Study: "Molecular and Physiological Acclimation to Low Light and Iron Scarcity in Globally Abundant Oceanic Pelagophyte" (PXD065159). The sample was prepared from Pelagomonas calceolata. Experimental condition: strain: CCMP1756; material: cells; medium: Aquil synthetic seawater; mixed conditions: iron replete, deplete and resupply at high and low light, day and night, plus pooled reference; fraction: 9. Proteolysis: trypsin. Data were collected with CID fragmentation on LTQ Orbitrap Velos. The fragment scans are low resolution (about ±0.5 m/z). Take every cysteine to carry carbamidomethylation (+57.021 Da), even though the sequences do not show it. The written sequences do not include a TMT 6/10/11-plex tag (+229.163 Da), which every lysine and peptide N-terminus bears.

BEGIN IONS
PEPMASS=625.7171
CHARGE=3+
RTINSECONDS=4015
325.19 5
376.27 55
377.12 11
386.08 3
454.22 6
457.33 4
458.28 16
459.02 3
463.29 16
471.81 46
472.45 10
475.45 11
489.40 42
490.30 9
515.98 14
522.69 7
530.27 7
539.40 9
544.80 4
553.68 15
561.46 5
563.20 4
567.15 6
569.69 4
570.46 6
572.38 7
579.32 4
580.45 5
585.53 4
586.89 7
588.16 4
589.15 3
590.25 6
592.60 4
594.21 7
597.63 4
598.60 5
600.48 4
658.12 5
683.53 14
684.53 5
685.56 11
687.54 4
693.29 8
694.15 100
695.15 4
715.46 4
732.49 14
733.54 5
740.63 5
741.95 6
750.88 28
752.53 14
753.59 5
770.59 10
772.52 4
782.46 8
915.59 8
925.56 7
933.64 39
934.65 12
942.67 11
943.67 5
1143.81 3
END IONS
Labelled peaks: 376.27 = y1 +K; 489.40 = y2 +I; 732.49 = y4 +NE; 942.67 = y6 +PL; 471.81 = y6^2; 553.68 = y7^2 +Y; 457.33 = b2 +NI; 570.46 = b3 +L; 683.53 = b4 +L; 770.59 = b5 +S; 933.64 = b6 +Y; 515.98 = b7^2 +P; 1143.81 = b8 +L; 572.38 = b8^2; 694.15 = b10^2 +NE; 750.88 = b11^2 +I; 600.48 = y3-H2O; 715.46 = y4-NH3; 752.53 = b5-H2O; 915.59 = b6-H2O; 458.28 = b6-H2O^2; 377.12 = y1+i; 490.30 = y2+i; 684.53 = b4+i; 733.54 = y4+i; 934.65 = b6+i; 943.67 = y6+i
Proposed peptide: NILLSYPLNEIK 0.99
Modified residues: only the fixed ones; Molecular formula: C82[13C]8H149N17[15N]2O23; Calculated monoisotopic mass: 1874.1283 Da; Mass error: +0.6 ppm; Matched intensity: 70%; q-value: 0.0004; Source protein: Photosystem I assembly protein Ycf4 (PCAL00307_LOCUS715, A0A7S4E255); Location: 30-41; Protein's organism: Pelagomonas calceolata; Precursor neutral mass: 1874.129 Da; Residues whose order the peaks leave open: N1-I2, N9-E10